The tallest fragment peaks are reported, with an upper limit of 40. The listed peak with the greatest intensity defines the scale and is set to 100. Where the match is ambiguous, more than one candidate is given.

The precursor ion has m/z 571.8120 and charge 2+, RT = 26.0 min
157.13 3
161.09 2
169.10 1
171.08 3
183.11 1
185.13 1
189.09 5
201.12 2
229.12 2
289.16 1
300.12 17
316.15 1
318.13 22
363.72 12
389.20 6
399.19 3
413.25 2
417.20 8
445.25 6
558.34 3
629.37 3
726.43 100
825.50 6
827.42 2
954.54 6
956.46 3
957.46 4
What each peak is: 289.16: y3 +GGR; 445.25: y5 +GV; 558.34: y6 +I; 629.37: y7 +A; 726.43: y8 +P; 363.72: y8(2+); 825.50: y9 +V; 413.25: y9(2+); 954.54: y10 +E; 189.09: b2 +TS; 318.13: b3 +E; 417.20: b4 +V; 171.08: b2-H2O; 300.12: b3-H2O; 399.19: b4-H2O; 161.09: a2; 389.20: a4; 157.13: AI-CO internal; 169.10: PA internal; 185.13: AI internal; 201.12: EV-CO internal; 229.12: EV internal; 316.15: SEV internal
Hits: {"TSEVPAIGVGGR": 0.99}
Modifications: none; Formula: C48H83N15O17; Calculated monoisotopic mass: 1141.6091 Da; Backbone bonds with an ion: 7 of 11; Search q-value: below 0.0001; Protein match: D-glycero-alpha-D-manno-heptose 1-phosphate guanylyltransferase (hddC2, A0A0D8FXH3); Position in protein: 692-703; Species: Ferrimicrobium acidiphilum; Observed mass: 1141.609 Da

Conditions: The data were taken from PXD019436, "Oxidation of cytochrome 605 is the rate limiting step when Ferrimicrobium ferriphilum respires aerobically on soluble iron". The sample was sourced from Ferrimicrobium acidiphilum DSM 19497. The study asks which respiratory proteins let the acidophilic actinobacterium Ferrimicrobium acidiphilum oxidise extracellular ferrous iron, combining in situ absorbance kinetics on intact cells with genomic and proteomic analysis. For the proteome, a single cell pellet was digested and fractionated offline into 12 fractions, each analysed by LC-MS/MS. Recorded for this sample: strain: DSM 19497; material: cells. Cleavage enzyme: trypsin. These are HCD spectra acquired on Orbitrap Fusion.